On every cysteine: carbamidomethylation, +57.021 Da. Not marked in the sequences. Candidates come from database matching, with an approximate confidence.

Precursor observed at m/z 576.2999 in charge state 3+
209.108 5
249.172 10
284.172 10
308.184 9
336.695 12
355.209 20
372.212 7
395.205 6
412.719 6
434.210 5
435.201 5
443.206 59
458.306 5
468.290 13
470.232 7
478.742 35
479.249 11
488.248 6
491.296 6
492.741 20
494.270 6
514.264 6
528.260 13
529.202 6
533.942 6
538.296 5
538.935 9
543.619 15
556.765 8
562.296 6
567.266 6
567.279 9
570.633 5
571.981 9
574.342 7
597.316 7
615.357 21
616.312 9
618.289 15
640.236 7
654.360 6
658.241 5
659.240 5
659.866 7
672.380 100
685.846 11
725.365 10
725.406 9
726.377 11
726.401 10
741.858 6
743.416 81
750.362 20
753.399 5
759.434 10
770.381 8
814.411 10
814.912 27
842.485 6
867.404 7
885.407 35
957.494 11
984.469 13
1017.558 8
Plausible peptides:
  VKEHFEDVAGFLAHK	near certain
Chemical formula: C80H119N21O22 | Calculated mass: 1725.8839 Da | Mass error: -3.5 ppm | Backbone bonds with an ion: 12 of 14 | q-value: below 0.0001 | Order taken from the database: F5-E6, H14-K15
Fragment matches: 284.172 y2, 308.184 y5(2+), 336.695 y6(2+), 355.209 y3, 372.212 y7(2+), 395.205 KEH internal, 443.206 b7(2+), 468.290 y4, 492.741 b8(2+), 494.270 b4, 528.260 b9(2+), 529.202 HFED internal, 556.765 b10(2+), 570.633 precursor-NH3(3+), 615.357 y5, 672.380 y6, 685.846 y12(2+), 726.401 y7-NH3, 741.858 y13-NH3(2+), 743.416 y7, 750.362 y13(2+), 770.381 b6, 814.411 y14(2+), 842.485 y8, 867.404 b7-H2O, 885.407 b7, 984.469 b8

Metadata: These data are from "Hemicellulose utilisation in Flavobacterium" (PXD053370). Taxon: Flavobacterium sp. F52. Sample details: strain: DSM2064 (UW101); material: whole cells; medium: minimal A medium with xyloglucan. Proteolysis: trypsin. The data come from Orbitrap Fusion.